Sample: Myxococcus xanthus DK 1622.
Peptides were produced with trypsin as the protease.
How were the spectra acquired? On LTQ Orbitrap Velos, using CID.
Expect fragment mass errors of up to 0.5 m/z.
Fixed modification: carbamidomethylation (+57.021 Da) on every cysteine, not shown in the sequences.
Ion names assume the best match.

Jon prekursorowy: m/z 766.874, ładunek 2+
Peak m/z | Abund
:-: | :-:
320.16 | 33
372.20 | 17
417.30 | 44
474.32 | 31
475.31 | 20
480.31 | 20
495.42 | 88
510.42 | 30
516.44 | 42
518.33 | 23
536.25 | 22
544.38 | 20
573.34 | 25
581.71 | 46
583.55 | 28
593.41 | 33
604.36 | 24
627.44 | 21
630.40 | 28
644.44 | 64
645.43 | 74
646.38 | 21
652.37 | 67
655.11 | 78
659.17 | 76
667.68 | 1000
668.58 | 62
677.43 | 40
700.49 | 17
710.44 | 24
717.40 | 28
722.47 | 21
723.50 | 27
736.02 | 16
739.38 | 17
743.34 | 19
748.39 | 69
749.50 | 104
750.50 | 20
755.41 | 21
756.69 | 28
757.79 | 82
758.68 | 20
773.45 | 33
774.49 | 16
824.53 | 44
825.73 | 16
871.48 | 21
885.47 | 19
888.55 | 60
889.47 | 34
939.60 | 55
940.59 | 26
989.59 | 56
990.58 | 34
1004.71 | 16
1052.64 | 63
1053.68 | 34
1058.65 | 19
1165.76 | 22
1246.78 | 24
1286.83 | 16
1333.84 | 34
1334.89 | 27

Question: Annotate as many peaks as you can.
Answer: 417.30 is y3, 516.44 is y4, 644.44 is y5, 773.45 is y6, 888.55 is y7, 989.59 is y8, 495.42 is y8^2, 544.38 is b5, 645.43 is b6, 889.47 is b8, 755.41 is y6-H2O, 743.34 is b7-NH3, 757.79 is prec-H2O^2, 646.38 is b6+i, 774.49 is y6+i, 990.58 is y8+i

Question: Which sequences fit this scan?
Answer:
#1 [Gln->pyro-Glu]-QLFGDTDEQVNKR	99%